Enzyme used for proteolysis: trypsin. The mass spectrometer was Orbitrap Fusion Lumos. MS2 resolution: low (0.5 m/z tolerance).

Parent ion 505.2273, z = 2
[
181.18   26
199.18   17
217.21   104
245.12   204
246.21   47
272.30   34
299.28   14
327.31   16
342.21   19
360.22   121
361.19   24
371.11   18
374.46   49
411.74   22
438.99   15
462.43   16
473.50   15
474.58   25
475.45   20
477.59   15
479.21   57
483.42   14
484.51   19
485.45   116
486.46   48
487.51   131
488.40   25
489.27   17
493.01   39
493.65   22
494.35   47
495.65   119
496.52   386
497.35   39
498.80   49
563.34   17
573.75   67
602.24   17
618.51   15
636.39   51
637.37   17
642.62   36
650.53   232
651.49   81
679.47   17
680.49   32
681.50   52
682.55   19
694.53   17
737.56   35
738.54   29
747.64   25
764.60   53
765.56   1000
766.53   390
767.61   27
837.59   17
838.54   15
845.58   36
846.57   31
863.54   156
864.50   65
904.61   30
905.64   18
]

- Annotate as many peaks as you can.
    374.46 y3 +QVK
  650.53 y5 +FE
  765.56 y6 +D
  245.12 b2 +DE
  360.22 b3 +D
  636.39 b5 +FE
  863.54 b7 +QV
  485.45 y4-H2O
  845.58 b7-H2O
  217.21 a2
  496.52 precursor-H2O++
  361.19 b3 13C
  637.37 b5 13C
  651.49 y5 13C
  766.53 y6 13C
  864.50 b7 13C

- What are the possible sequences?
  1) DEDFEQVK (98%)

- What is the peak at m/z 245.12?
  m/z 245.12 is identified as b2, representing the first 2 residues (DE), charge 1+.

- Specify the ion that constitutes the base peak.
  That peak, m/z 765.56, is y6: the last 6 residues (DFEQVK), charge 1+.

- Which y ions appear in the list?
  y3, y5 and y6.